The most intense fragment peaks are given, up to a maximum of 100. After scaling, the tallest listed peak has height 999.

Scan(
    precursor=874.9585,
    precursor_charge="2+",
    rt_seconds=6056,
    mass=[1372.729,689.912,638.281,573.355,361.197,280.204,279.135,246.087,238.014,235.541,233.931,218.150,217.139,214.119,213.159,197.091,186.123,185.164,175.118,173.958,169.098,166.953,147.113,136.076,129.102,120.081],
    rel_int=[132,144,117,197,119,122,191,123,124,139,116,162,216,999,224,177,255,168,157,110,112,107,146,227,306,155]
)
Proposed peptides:
1) VNVGSSVM[Oxidation]DATVLEIAK (prob. 90%)
PTMs: oxidation on M8; Elemental formula: C74H129N19O27S; Matched intensity: 47%; Bonds covered: 4 of 16; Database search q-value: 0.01; Neutral mass: 1747.902 Da
Interpreted peaks: 214.119 [b2]; 129.102 [y1-18]; 186.123 [a2]; 573.355 [y5]; 197.091 [b2-17]; 218.150 [y2]; 147.113 [y1]; 1372.729 [y14-64]

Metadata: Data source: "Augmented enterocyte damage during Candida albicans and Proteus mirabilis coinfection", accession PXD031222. Species listed for the study: Candida albicans and Proteus mirabilis HI4320. Conditions of this sample: strain: HI4320; medium: KBM cell culture medium; treatment: none (unconditioned medium); time: 5 h. enzyme=trypsin. Instrument of acquisition: Q Exactive HF.